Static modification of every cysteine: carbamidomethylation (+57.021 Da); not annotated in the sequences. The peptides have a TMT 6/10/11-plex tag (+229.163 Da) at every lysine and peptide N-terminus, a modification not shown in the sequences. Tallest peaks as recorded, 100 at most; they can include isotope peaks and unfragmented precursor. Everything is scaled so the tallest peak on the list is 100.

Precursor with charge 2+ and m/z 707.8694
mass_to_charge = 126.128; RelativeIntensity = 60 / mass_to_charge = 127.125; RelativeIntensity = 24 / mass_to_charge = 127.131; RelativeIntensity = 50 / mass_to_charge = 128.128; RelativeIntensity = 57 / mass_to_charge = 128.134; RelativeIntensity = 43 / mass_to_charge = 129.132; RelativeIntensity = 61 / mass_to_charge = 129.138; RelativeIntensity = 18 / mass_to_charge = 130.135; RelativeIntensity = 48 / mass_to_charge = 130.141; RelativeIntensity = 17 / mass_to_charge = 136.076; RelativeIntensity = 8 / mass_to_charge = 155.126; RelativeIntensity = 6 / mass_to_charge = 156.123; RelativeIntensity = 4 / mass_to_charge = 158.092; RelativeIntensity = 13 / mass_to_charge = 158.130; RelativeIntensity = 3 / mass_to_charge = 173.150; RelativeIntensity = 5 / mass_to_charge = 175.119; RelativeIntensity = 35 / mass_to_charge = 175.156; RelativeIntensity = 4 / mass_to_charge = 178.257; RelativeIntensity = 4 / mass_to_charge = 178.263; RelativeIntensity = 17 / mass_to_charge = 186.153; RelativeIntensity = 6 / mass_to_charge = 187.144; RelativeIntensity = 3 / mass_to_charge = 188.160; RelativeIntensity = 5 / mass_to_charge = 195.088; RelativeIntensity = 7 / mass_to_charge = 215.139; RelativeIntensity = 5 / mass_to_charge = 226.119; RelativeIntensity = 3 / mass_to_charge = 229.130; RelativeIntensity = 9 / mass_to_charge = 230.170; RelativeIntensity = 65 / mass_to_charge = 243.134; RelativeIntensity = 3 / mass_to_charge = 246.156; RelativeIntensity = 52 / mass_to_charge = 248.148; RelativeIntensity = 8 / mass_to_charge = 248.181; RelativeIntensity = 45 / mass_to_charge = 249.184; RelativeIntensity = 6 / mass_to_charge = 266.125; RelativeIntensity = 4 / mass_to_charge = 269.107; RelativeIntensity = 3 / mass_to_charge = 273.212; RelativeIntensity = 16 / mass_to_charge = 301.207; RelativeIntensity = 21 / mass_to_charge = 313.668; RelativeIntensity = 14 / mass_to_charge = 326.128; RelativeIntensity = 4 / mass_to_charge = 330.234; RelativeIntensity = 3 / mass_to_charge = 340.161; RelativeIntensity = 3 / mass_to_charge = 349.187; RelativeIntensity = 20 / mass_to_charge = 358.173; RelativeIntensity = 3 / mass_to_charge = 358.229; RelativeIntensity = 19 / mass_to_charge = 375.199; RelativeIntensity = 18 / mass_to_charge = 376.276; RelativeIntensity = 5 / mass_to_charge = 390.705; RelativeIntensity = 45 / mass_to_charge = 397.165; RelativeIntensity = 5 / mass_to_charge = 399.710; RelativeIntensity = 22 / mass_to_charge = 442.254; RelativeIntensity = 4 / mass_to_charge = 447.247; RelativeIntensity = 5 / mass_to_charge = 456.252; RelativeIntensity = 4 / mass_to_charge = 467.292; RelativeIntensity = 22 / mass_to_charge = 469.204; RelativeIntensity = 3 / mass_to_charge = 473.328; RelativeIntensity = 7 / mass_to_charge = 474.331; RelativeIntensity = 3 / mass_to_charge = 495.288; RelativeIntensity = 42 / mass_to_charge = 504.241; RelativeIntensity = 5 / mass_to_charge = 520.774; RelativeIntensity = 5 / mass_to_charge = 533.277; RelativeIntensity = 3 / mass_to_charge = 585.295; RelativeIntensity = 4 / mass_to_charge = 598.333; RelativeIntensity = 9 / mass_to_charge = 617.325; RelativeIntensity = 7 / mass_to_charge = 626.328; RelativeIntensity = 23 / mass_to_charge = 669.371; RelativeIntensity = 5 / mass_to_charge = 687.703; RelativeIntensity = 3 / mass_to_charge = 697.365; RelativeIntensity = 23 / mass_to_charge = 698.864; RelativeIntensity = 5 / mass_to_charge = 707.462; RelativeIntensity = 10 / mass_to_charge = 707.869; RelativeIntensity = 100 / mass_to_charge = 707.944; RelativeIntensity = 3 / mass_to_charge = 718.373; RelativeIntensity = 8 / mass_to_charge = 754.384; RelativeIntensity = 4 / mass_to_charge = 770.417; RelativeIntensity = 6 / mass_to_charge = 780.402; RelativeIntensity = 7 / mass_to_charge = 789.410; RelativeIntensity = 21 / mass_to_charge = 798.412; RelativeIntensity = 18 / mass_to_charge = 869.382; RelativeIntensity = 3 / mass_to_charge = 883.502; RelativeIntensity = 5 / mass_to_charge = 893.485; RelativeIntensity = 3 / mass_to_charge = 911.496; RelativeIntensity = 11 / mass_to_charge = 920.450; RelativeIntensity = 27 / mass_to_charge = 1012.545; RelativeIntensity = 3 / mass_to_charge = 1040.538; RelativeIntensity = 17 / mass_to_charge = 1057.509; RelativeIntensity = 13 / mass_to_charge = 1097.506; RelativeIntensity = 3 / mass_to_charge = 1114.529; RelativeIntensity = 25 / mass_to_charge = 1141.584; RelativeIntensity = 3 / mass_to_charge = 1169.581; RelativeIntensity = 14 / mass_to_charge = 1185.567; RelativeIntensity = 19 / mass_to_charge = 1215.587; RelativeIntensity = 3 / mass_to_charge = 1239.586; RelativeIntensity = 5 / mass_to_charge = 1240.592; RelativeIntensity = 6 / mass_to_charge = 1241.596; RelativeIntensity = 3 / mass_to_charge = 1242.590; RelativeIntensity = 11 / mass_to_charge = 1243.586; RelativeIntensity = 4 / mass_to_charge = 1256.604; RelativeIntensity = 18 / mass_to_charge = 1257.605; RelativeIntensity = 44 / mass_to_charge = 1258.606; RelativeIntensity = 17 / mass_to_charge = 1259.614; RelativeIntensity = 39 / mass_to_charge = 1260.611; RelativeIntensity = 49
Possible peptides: {"AGHMATLEEAR": "99%"}
Modified residues: only the fixed ones
Explained intensity: 74%
Observed mass: 1413.724 Da
Peak assignments:
126.128 → reporter
127.125 → reporter
127.131 → reporter
128.128 → reporter
128.134 → reporter
129.132 → reporter
129.138 → reporter
130.135 → reporter
130.141 → reporter
158.092 → y1-17
175.119 → y1
187.144 → internal TL-28
195.088 → internal GH
215.139 → internal TL
229.130 → y2-17
230.170 → cleaved tag
243.134 → internal LE
246.156 → y2
269.107 → internal HM
273.212 → a1
301.207 → b1
326.128 → internal GHM
330.234 → a2
349.187 → b5^2
358.173 → y3-17
358.229 → b2
375.199 → y3
390.705 → b6-18^2
397.165 → internal GHMA
399.710 → b6^2
447.247 → b7-18^2
456.252 → b7^2
467.292 → a3
495.288 → b3
504.241 → y4
520.774 → b8^2
585.295 → b9^2
598.333 → a4
617.325 → y5
626.328 → b4
669.371 → a5
697.365 → b5
698.864 → p-18^2
707.869 → p^2
718.373 → y6
770.417 → a6
780.402 → b6-18
789.410 → y7
798.412 → b6
883.502 → a7
893.485 → b7-18
911.496 → b7
920.450 → y8
1012.545 → a8
1040.538 → b8
1057.509 → y9
1097.506 → y10-17
1114.529 → y10
1141.584 → a9
1169.581 → b9

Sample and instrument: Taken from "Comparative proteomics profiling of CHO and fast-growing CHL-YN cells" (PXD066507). The origin of the sample is Cricetulus griseus. The study compares the proteomes of antibody-producing Chinese hamster lung (CHL-YN) cells, antibody-producing CHO-K1 cells and Chinese hamster lung tissue. The aim is to find which features of the fast-growing CHL-YN host come from the tissue and which are unique to the cell line. Biological triplicates of each group were TMT10plex-labelled, pooled and fractionated into 24 fractions, so each run holds all groups. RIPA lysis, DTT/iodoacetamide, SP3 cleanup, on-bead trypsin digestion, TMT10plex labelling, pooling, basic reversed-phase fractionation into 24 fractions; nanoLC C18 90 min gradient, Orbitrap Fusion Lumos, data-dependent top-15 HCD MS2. Enzyme: trypsin. Acquired on Orbitrap Fusion Lumos with HCD.